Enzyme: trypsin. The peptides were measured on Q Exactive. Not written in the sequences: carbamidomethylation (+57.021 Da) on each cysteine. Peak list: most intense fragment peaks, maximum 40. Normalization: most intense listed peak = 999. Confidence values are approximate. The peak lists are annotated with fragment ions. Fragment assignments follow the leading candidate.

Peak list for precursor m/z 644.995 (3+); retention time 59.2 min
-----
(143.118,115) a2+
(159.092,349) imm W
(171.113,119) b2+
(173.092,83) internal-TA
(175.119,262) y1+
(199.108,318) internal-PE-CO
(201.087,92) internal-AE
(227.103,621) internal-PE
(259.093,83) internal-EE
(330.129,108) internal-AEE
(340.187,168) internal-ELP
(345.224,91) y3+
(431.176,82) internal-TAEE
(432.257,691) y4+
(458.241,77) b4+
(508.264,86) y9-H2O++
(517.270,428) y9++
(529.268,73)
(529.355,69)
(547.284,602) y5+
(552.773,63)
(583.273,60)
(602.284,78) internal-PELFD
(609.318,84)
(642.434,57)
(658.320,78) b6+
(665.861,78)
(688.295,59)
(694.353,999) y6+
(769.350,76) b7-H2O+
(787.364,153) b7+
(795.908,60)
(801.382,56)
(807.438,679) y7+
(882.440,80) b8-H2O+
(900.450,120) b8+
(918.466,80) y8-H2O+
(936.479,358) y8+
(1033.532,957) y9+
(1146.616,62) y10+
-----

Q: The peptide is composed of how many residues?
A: It has 17 residues.

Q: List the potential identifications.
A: {"VAWTAEELPELFDSAVR": 0.99}

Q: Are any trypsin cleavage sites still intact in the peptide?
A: No, none.

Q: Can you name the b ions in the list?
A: b2, b4, b6, b7 and b8.

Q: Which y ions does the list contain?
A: y1, y3, y4, y5, y6, y7, y8, y9 and y10.

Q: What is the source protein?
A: biotin carboxylase (accC, Q0RRE8), residues 169 to 185.